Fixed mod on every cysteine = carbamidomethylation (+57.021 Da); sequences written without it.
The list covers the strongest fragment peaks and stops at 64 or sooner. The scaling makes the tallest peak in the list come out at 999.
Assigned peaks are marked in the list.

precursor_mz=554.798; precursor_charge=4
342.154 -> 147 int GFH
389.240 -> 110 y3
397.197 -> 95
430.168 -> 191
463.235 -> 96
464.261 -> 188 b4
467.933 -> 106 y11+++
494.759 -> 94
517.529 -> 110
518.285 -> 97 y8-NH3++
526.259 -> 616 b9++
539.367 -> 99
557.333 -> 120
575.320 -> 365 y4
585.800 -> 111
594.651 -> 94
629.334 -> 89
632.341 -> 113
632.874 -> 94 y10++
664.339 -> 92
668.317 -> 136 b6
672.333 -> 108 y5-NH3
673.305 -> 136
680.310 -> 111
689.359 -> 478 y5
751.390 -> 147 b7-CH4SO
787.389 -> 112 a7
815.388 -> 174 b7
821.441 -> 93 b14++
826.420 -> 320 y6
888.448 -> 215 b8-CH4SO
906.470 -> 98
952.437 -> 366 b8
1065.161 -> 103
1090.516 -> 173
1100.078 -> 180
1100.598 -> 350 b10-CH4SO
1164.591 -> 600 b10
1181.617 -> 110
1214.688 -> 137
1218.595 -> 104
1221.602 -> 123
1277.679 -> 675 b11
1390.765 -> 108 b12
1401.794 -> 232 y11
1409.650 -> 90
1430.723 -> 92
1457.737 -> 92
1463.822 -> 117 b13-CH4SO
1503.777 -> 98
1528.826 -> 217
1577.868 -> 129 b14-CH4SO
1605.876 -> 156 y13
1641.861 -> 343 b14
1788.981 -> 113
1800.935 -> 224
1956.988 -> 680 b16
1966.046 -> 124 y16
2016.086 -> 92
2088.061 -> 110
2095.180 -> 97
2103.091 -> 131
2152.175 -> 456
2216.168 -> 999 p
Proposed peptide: HLNVM[Oxidation]GFHVILIHNWELK
Confidence: 99%
Next best: n/a
Molecular formula: C104H158N28O24S
Calculated mass: 2215.1724 Da
Backbone bonds with an ion: 14 of 17
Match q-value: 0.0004
Source protein: FAST kinase domain-containing protein 2, mitochondrial (Fastkd2, Q922E6)
Protein positions: 644-661
Organism: Mus musculus
Order taken from the database: H1-L2, N3-V4, L17-K18

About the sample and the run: The sample analysed here came from Mus musculus. Experimental condition: treatment: proximity-dependent biotinylation of Lima1 interactors; extract: anti-biotin antibody enrichment of biotinylated peptides. Enzyme used for proteolysis: trypsin. The data come from timsTOF Pro. Multiply charged fragments may be listed at their singly charged m/z, since the data were charge-deconvoluted.